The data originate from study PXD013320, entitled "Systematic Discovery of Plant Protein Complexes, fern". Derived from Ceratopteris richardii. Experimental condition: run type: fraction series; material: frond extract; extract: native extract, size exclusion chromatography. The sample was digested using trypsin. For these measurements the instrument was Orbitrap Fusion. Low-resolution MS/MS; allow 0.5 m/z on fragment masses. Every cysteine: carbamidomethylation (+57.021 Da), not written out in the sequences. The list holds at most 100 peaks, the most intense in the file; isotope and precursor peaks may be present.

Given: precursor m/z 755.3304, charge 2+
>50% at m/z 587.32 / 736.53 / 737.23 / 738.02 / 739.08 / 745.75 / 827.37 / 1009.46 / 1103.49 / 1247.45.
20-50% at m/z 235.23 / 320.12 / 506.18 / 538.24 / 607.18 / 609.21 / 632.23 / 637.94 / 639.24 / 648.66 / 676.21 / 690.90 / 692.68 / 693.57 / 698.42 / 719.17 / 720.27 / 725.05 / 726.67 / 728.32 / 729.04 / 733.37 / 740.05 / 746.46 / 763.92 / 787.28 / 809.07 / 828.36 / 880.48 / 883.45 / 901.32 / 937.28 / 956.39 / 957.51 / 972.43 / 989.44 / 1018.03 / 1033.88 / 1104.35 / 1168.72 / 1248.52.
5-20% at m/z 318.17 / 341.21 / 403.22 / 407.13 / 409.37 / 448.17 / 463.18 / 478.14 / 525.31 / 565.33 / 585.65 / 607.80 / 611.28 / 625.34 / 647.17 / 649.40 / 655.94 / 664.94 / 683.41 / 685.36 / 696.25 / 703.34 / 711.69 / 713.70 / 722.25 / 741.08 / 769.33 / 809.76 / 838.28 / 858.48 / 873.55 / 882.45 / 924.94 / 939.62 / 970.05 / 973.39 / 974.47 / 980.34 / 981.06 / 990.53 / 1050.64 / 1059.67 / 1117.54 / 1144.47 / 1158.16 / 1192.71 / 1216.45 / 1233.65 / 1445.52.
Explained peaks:
y9	1103.49
y11	1247.45
y7	827.37
precursor-H2O²⁺	746.46
y4	538.24
a2	235.23
y11 13C	1248.52
y9 13C	1104.35
b9	972.43
b3	320.12
y7 13C	828.36
y5	609.21
y8	956.39
b8	901.32
b4	407.13
b11	1216.45
b6	683.41
b9 13C	973.39
Suggested sequence: DFGSFEAFADEFK
Conf.: 99%
Modified residues: none
Calculated mass: 1508.6460 Da
Intensity explained: 24%
Bonds covered: 8 of 12
Precursor neutral mass: 1508.646 Da
Residues whose order the peaks leave open: D1-F2, A7-F8, D10-E11, F12-K13